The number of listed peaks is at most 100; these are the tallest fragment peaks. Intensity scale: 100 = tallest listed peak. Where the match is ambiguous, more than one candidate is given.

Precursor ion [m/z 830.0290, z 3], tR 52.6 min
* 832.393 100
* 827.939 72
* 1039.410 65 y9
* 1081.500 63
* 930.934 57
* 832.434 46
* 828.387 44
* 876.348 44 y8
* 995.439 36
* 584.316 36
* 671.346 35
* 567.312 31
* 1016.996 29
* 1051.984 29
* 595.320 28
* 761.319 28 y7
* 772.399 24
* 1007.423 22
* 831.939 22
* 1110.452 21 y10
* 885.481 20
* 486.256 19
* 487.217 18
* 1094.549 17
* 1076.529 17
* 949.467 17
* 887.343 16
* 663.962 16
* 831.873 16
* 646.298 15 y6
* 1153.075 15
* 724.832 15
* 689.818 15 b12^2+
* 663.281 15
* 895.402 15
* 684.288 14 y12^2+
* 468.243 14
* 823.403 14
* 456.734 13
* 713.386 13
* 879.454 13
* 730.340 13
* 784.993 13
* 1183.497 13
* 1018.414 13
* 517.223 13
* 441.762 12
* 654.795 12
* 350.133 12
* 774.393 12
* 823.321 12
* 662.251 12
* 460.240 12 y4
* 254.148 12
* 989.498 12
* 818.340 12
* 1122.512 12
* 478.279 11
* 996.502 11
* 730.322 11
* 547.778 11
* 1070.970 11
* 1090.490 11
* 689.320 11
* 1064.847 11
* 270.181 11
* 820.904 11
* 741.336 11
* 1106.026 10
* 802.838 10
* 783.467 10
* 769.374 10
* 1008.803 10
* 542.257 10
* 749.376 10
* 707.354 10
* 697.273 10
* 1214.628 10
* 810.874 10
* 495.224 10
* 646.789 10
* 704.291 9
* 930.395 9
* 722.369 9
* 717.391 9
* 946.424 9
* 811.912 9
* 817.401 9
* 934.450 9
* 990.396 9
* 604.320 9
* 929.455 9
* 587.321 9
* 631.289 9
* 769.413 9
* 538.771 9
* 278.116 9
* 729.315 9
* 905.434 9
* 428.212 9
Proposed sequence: SESAFKDDQIWAAYDDADGMPR
ID confidence: 90%
Modified residues: none
Formula: C107H154N28O39S
Calculated monoisotopic mass: 2487.0649 Da
Precursor error: +0.1 ppm
Matched intensity: 12%
Bonds covered: 7 of 21
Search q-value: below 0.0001
Observed mass: 2487.065 Da
Order not fixed by the main ion series: S1-I10, W11-A12, A17-D18, G19-R22
Another precursor seems to contribute: IEENTAAM(+15.99)AAADDWVLTSPPAGSR (3+, m/z 830.39): 584.316 y6; 671.346 y7; 772.399 y8; 885.481 y9

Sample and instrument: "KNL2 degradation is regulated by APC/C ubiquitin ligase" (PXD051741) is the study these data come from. Taxon: Arabidopsis thaliana. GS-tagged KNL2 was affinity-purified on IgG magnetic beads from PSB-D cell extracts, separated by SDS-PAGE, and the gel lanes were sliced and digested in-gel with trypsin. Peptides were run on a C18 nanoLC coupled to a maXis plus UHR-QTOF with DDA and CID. The sample: extract: IgG bead affinity purification, in-gel tryptic digest. The protein sample was treated with trypsin for digestion. The peptides were measured on maXis.